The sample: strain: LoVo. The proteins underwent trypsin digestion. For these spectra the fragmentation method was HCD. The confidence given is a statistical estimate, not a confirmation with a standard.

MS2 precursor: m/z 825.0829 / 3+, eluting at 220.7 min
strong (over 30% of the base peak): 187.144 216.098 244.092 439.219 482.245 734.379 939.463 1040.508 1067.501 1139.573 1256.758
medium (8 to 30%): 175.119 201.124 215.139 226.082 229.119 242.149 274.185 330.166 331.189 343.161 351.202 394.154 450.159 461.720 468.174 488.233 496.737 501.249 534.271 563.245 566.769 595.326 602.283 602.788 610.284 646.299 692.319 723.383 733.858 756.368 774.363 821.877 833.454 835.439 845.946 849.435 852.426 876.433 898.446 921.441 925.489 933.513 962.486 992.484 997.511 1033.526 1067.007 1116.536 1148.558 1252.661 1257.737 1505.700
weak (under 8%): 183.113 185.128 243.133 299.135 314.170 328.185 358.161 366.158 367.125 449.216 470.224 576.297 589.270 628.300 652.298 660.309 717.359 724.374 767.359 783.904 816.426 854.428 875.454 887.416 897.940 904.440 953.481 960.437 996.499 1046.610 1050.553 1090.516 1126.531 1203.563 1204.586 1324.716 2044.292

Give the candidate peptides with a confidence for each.
TLDSASAQFAASALVTSEQLMGFK
Confidence: 99%
Lower-ranked matches: none

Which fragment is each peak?
351.20 (y3) | 482.25 (y4) | 595.33 (y5) | 723.38 (y6) | 852.43 (y7) | 939.46 (y8) | 1040.51 (y9) | 1139.57 (y10) | 1252.66 (y11) | 215.14 (b2) | 330.17 (b3) | 488.23 (b5) | 646.30 (b7) | 774.36 (b8) | 921.44 (b9) | 992.48 (b10) | 461.72 (y8-NH3(2+)) | 470.22 (b5-H2O) | 628.30 (b7-H2O) | 1203.56 (b13-H2O) | 187.14 (a2)